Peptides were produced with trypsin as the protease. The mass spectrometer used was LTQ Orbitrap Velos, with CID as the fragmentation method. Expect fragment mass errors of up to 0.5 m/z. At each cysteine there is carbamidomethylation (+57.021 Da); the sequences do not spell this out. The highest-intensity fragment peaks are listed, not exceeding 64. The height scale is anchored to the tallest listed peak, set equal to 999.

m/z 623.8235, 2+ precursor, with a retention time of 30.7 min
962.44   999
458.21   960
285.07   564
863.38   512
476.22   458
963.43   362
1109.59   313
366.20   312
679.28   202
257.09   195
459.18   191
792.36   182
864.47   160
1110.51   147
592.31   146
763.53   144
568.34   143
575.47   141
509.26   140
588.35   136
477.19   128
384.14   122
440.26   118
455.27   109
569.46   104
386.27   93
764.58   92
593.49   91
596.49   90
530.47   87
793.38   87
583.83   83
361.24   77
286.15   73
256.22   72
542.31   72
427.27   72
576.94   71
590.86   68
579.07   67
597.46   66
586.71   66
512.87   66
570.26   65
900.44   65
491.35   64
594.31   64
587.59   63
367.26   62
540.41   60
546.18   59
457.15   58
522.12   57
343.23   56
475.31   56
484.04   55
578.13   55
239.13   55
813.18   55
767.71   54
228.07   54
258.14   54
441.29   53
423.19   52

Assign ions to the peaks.
491.35 y4, 592.31 y5, 679.28 y6, 792.36 y7, 863.38 y8, 962.44 y9, 1109.59 y10, 285.07 b2, 384.14 b3, 455.27 b4, 568.34 b5, 366.20 b3-H2O, 257.09 a2, 427.27 a4, 367.26 b3-H2O iso1, 793.38 y7 iso1, 864.47 y8 iso1, 963.43 y9 iso1, 1110.51 y10 iso1

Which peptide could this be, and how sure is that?
HFVALSTNTEK (0.99)

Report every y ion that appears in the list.
y4, y5, y6, y7, y8, y9 and y10.